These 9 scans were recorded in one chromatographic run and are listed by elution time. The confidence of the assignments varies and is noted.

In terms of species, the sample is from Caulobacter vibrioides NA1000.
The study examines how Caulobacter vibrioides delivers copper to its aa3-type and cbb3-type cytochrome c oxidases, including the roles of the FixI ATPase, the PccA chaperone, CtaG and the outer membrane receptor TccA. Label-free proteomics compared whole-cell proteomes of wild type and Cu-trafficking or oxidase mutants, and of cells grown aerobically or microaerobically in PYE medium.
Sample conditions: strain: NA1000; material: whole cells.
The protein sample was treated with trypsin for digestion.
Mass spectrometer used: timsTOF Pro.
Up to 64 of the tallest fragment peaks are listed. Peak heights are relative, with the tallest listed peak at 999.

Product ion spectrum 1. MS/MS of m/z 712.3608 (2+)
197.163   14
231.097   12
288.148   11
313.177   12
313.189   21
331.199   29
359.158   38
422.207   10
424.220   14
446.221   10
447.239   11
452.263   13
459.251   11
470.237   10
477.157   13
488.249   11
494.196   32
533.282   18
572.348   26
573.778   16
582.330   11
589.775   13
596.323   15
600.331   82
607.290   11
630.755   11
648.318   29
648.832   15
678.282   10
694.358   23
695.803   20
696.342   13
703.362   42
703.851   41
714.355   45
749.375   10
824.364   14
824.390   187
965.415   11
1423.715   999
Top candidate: KTQEIPSGHDPSK - fairly confident, 90%
PTMs: none
Measured neutral mass: 1422.707 Da
Explained peaks:
1423.715	precursor
824.390	y8
600.331	b5
703.362	precursor-H2O++
703.851	precursor-NH3++
359.158	internal-TQE
331.199	y3
648.318	y12++
313.189	y3-H2O
582.330	b5-H2O
446.221	y4

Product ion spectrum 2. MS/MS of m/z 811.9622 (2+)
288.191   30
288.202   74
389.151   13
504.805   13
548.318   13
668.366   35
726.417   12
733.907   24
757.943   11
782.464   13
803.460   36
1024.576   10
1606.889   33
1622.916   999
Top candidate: MVAIAERPRPVDIR - tentative, 60% / other - tentative, 40%
Measured neutral mass: 1621.910 Da
Explained peaks:
1622.916	precursor
288.202	y2
803.460	precursor-NH3++
668.366	b12++
504.805	y8++
1024.576	b9

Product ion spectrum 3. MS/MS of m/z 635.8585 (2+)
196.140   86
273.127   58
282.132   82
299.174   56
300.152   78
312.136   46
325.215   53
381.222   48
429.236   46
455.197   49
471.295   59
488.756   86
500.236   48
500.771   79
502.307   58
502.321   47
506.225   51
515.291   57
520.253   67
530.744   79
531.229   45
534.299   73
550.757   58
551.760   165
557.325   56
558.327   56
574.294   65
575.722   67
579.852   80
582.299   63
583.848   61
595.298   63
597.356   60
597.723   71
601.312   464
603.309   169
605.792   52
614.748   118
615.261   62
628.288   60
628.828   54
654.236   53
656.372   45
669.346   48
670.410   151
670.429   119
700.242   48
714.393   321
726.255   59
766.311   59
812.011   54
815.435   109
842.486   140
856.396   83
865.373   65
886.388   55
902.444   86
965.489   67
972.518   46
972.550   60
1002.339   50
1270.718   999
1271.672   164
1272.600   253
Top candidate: TVVEKLPTPMR - fairly confident, 90%
PTMs: none
Measured neutral mass: 1269.702 Da
Explained peaks:
1270.718	precursor
601.312	y5
714.393	y6
670.410	b6
842.486	y7
557.325	b5
429.236	b4

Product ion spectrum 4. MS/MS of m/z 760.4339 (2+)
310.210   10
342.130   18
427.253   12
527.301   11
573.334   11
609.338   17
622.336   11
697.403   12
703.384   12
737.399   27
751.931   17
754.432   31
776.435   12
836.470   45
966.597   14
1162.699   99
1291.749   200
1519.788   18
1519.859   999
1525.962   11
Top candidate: LDEPVIVGAPTRPR - fairly confident, 90%
PTMs: none
Measured neutral mass: 1518.853 Da
Explained peaks:
1519.859	precursor
1291.749	y12
1162.699	y11
836.470	y8-NH3
754.432	y7
737.399	y7-NH3
342.130	internal-DEP
609.338	y5-NH3
751.931	precursor-NH3++
966.597	y9
427.253	y8++
697.403	y6
573.334	y11-NH3++
310.210	internal-PVI

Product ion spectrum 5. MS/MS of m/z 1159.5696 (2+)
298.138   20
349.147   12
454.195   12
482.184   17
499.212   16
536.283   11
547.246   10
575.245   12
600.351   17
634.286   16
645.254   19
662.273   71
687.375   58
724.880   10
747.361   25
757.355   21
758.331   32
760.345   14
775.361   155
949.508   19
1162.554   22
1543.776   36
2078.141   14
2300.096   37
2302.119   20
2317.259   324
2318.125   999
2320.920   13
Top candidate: SPEANYLPGPDDIYVSPSQIR - fairly confident, 90%
PTMs: none
Measured neutral mass: 2317.125 Da
Explained peaks:
2318.125	precursor
775.361	b7
662.273	b6
687.375	y6
1543.776	y14
758.331	b7-NH3
747.361	a7
757.355	b7-H2O
298.138	internal-PEA
645.254	b6-NH3
949.508	y8
600.351	y5
482.184	b5-NH3
499.212	b5
634.286	a6
349.147	internal-ANY
575.245	internal-PEANY

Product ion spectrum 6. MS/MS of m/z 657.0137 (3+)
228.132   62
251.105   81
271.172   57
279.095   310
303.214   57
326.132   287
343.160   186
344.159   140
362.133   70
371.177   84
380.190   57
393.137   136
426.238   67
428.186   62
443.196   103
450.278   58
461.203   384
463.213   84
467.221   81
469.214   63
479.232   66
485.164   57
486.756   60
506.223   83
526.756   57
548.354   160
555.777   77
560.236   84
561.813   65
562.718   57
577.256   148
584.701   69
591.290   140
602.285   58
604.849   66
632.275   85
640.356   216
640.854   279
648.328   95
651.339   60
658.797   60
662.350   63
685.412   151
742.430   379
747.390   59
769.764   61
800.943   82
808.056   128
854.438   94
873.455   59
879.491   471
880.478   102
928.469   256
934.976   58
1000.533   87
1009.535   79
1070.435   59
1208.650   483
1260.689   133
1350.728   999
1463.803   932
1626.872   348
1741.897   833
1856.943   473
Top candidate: LNDYLAASLEHGHFLLR - confident, 99%
PTMs: none
Measured neutral mass: 1968.019 Da
Explained peaks:
1350.728	y12
1463.803	y13
1741.897	y15
1208.650	y10
879.491	y7
742.430	y6
1626.872	y14
279.095	internal-DY
326.132	b3-NH3
928.469	y16++
343.160	b3
548.354	y4
685.412	y5
393.137	internal-NDY
506.223	b4
467.221	internal-SLEH
228.132	b2
651.339	precursor-NH3+++
602.285	b5-NH3
380.190	internal-LEH
271.172	y2-NH3

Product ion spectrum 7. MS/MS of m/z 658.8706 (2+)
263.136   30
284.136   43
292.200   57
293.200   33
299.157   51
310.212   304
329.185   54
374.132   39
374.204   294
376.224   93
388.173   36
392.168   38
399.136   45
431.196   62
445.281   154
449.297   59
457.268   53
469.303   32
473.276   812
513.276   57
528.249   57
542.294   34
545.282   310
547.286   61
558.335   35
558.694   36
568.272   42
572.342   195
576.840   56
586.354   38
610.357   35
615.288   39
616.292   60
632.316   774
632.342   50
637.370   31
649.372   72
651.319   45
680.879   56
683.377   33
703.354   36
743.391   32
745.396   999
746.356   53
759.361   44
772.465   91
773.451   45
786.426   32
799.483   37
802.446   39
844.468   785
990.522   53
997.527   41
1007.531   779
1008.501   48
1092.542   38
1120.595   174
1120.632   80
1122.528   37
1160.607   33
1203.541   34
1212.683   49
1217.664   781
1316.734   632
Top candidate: VPLYVISPWSR - confident, 99%
PTMs: none
Measured neutral mass: 1315.727 Da
Explained peaks:
745.396	y6
473.276	b4
844.468	y7
1217.664	y10
1007.531	y8
632.316	y5
1316.734	precursor
545.282	y4
310.212	b3
374.204	internal-PLY
572.342	b5
445.281	a4
376.224	internal-LYV
772.465	b7
292.200	b3-H2O
528.249	y4-NH3
615.288	y5-NH3

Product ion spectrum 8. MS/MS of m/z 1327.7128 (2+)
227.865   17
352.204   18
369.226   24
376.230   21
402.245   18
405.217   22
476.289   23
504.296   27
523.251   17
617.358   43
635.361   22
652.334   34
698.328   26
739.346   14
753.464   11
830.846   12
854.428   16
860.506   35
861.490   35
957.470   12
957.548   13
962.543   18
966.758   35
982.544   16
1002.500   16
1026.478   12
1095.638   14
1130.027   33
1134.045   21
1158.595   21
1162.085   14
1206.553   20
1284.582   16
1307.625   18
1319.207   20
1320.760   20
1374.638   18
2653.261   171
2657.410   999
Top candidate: GAVYLIDKPGAQQSMLMVGNLVPPR - tentative, 60% / other - tentative, 40%
Measured neutral mass: 2653.411 Da
Explained peaks:
617.358	b6
369.226	y3
1319.207	precursor-NH3++
352.204	y3-NH3
982.544	y9
1095.638	y10
957.548	b9

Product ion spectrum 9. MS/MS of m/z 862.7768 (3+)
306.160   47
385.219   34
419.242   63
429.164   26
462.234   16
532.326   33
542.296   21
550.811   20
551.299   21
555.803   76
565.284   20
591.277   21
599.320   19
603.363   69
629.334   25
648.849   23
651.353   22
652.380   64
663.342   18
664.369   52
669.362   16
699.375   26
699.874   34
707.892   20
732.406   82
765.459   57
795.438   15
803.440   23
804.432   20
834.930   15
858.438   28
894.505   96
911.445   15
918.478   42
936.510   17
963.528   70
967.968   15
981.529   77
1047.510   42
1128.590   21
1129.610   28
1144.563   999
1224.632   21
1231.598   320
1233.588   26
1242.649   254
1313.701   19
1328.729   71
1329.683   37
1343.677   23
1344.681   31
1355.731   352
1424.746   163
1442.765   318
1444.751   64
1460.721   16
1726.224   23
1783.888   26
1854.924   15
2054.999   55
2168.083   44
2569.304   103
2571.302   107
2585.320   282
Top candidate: VREPGILESFNLSPEDAEALIMR - confident, 99%
PTMs: none
Measured neutral mass: 2585.309 Da
Explained peaks:
1144.563	y10
1355.731	b12
1231.598	y11
1442.765	b13
1242.649	b11
1424.746	b13-H2O
894.505	b8
732.406	y6
981.529	b9
555.803	b10-H2O++
963.528	b9-H2O
603.363	y5
652.380	b6
419.242	y3
765.459	b7
2054.999	b19
306.160	y2
2168.083	b20
918.478	y8
1047.510	y9
385.219	b3
532.326	y4
1344.681	y12
429.164	internal-SPED
1783.888	b16
803.440	y7
1128.590	b10
1224.632	b11-H2O
669.362	b12-H2O++
462.234	internal-SFNL
911.445	y16++
967.968	y17++
834.930	b15++
1854.924	b17